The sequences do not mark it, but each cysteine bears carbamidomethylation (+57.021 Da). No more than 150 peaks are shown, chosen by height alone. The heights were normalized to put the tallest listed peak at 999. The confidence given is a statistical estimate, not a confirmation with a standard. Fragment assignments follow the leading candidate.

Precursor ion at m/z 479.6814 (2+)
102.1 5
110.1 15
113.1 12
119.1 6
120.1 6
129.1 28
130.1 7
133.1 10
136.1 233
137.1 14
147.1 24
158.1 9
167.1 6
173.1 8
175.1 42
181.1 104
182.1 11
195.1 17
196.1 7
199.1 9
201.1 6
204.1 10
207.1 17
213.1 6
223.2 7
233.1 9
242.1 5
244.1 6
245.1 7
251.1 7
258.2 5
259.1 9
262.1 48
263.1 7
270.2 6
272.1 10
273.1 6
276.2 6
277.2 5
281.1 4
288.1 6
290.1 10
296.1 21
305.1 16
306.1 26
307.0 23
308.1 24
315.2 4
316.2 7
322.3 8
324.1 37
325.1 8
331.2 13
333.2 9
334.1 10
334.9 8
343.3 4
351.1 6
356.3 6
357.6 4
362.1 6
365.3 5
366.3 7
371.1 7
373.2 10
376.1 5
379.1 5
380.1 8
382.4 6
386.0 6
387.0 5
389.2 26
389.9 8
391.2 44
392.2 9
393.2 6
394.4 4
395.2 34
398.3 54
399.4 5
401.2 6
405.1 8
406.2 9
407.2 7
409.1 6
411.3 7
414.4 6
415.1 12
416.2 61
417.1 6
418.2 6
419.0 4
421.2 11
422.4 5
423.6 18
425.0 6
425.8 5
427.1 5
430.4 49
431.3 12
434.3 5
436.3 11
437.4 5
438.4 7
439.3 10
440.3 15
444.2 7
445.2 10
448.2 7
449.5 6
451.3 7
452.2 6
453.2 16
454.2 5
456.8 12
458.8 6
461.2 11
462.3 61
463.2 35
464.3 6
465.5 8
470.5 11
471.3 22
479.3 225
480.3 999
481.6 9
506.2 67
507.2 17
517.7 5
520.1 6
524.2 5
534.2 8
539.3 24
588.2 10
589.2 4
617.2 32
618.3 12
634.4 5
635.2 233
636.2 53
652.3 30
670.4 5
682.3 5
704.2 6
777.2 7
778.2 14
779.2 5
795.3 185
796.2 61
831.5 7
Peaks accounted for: 175.1: y_1 +R | 262.1: y_2 +S | 391.2: y_3 +E | 506.2: y_4 +D | 635.2: y_5 +E | 795.3: y_6 +C | 398.3: y_6^2 | 324.1: b_2 +YC | 617.2: y_5-H2O | 306.1: b_2-H2O | 296.1: a_2 | 392.2: y_3 13C | 507.2: y_4 13C | 618.3: y_5-H2O 13C | 636.2: y_5 13C | 796.2: y_6 13C
Best match: YCEDESR [99%]
Mods: only the fixed ones | Matched intensity: 25% | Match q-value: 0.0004 | Observed mass: 957.348 Da | Order taken from the database: none

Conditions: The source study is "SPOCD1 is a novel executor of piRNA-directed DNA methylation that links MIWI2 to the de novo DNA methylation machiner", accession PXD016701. Taxonomy: Mus musculus. Recorded for this sample: material: foetal testis; time: embryonic day 16.5; genotype: Spocd1 HA-tagged (Spocd1HA/+); treatment: benzonase; extract: anti-HA immunoprecipitation. Proteins were subjected to digestion with trypsin. Peptides were fragmented with HCD and the spectra were recorded on Orbitrap Fusion Lumos. Fragments were measured at unit resolution, so match them within 0.5 m/z.